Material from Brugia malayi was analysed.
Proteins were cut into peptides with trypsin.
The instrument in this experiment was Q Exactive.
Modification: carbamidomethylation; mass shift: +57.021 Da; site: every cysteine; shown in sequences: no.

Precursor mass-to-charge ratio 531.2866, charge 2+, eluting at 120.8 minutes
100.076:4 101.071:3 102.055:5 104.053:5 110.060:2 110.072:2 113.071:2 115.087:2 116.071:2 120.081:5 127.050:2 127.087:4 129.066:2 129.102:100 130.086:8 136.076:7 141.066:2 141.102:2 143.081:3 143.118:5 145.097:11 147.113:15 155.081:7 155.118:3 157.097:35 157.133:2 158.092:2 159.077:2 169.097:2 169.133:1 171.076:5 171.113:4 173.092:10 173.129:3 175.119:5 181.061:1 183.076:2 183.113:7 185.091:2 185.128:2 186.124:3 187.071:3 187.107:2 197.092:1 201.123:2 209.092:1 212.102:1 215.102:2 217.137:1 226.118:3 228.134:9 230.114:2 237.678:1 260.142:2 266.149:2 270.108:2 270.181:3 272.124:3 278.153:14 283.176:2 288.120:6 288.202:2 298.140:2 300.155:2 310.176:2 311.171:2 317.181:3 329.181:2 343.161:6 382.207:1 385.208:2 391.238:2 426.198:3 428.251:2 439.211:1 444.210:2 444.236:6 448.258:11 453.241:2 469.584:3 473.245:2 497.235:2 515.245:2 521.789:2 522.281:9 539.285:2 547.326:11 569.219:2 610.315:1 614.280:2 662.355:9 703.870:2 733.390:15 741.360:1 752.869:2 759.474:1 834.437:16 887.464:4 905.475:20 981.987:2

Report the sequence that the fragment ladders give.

Given a precursor m/z of 531.2866 and a charge of 2+, the neutral mass equals 1060.559 Da.

In the y series, reading runs from the C-terminus and begins at water plus a proton (19.018):
y1 147.113: +128.095 = K
y2 278.153: +131.040 = M
y3 391.238: +113.085 = L/I
y4 448.258: +57.020 = G
y5 547.326: +99.068 = V
y6 662.355: +115.029 = D
y7 733.390: +71.035 = A
y8 834.437: +101.047 = T
y9 905.475: +71.038 = A
MH+ - last y ion: 156.09 = a gap that fits R, or G + V (order open)

From a start of one proton (1.007), the b ions read from the N-terminal end:
b 157.097: +156.090 = a gap that fits R, or G + V (order open)
b 228.134: +71.037 = A
b 329.181: +101.047 = T
b 515.245: +186.064 = a gap that fits W, or A + D, or E + G (order open)

From these steps alone: [156.090 Da]ATADVGLMK. Any L could be I.

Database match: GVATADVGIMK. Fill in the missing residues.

GV weighs 156.090, for the gap of 156.090.
Total: 1060.559 Da calculated, 1060.559 Da from the precursor.

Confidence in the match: confident
Fragment annotation:
a2: 129.102
b2: 157.097
y9: 905.475
y8: 834.437
y7: 733.390
y1: 147.113
y2: 278.153
y5: 547.326
internal AT-CO: 145.097
y4: 448.258
internal AT: 173.092
b3: 228.134
y6: 662.355
precursor-H2O^2+: 522.281
y1-NH3: 130.086
internal AT-H2O: 155.081
y9-H2O^2+: 444.236
internal ADVG: 343.161
internal TAD: 288.120
internal VA-CO: 143.118
imm. M: 104.053
internal VA: 171.113
y9-H2O: 887.464
internal DVG: 272.124
internal AD: 187.071
internal VGI: 270.181
internal DV: 215.102
b4: 329.181
internal DV-CO: 187.107
y2-H2O: 260.142
b6: 515.245
b6-H2O: 497.235
y9^2+: 453.241
b4-H2O: 311.171
internal DVGI: 385.208
internal AD-CO: 159.077
internal TAD-H2O: 270.108
y3: 391.238
b5-H2O: 382.207